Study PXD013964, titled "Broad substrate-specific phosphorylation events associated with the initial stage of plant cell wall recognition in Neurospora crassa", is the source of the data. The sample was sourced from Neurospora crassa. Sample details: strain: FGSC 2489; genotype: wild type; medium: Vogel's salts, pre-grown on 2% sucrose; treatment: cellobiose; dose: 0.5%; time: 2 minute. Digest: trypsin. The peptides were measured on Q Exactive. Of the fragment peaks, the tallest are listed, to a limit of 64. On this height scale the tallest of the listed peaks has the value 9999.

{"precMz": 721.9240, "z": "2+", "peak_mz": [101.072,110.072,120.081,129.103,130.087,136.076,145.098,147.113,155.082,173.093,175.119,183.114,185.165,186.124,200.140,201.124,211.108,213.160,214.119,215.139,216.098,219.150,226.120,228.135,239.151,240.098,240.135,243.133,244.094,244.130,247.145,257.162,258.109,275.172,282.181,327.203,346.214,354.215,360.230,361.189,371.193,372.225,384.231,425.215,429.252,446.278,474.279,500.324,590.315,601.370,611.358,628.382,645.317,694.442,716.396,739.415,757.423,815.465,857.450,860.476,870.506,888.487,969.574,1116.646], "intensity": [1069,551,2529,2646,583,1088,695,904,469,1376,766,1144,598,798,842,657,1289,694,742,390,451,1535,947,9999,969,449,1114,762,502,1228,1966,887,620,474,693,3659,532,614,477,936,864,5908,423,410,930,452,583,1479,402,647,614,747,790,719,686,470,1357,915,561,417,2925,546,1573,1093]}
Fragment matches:
y1 +K	147.113
y3 +GA	275.172
y4 +P	372.225
y5 +K	500.324
y6 +Q	628.382
y7 +E	757.423
y8 +L	870.506
y9 +V	969.574
y10 +F	1116.646
b2 +LN	228.135
b3 +V	327.203
b7	815.465
y1-H2O	129.103
y1-NH3	130.087
y2-NH3	201.124
y3-H2O	257.162
y4-H2O	354.215
y6-NH3	611.358
y7-H2O	739.415
b2-NH3	211.108
a2	200.140
internal PG	155.082
internal VL-CO	185.165
internal NV-CO	186.124
internal VL	213.160
internal NV	214.119
internal LE-CO	215.139
internal VF-CO	219.150
internal PGA	226.120
internal EQ-H2O	240.098
internal LE	243.133
internal VF	247.145
internal EQ	258.109
internal VFV	346.214
internal FVL	360.230
internal NVF	361.189
internal LEQ	371.193
imm Q	101.072
imm F	120.081
Suggested sequence: LNVFVLEQKPGAK
ID confidence: 0.99
Elemental formula: C67H111N17O18
Calculated mass: 1441.8293 Da
Error: +2.9 ppm
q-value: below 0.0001
Observed mass: 1441.833 Da